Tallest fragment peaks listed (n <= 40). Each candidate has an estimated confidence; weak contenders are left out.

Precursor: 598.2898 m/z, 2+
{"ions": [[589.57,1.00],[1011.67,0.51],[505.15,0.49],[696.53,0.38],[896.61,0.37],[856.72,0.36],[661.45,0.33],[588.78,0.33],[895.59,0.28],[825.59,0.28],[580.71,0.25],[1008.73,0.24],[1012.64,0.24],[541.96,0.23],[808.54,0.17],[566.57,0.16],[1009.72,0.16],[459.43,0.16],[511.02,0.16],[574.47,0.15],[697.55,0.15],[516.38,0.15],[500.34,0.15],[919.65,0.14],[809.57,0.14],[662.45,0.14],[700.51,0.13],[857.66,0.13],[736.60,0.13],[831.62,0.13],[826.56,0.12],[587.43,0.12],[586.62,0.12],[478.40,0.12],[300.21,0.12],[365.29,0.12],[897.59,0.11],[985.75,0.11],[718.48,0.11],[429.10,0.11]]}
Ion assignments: 365.29 -> y3 +AM[+15.9949]K, 478.40 -> y4 +L, 696.53 -> y6 +SM, 825.59 -> y7 +E, 896.61 -> y8 +A, 1011.67 -> y9 +D, 541.96 -> y10²⁺ +A, 300.21 -> b3 +LAD, 500.34 -> b5 +AE, 587.43 -> b6 +S, 718.48 -> b7 +M, 831.62 -> b8 +L, 808.54 -> y7-NH3, 700.51 -> b7-H2O, 589.57 -> precursor-H2O²⁺, 697.55 -> y6 iso1, 826.56 -> y7 iso1, 897.59 -> y8 iso1, 1012.64 -> y9 iso1
Likeliest peptide: LADAESMLAM[+15.9949]K (firm, 99%)
Mods: oxidation on M10; Chemical formula: C49H86N12O18S2; Theoretical neutral mass: 1194.5624 Da; Mass error: +2.2 ppm; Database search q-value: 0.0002; Neutral mass: 1194.565 Da; Order not fixed by the main ion series: A9-K11

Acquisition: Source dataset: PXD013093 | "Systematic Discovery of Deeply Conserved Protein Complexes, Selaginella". The sample comes from Selaginella moellendorffii. Sample conditions: run type: fraction series; material: green tissue; extract: native protein extract, size exclusion chromatography; fraction: SEC fraction 04. enzyme=trypsin. MS/MS acquired on Orbitrap Fusion Lumos. Expect fragment mass errors of up to 0.5 m/z.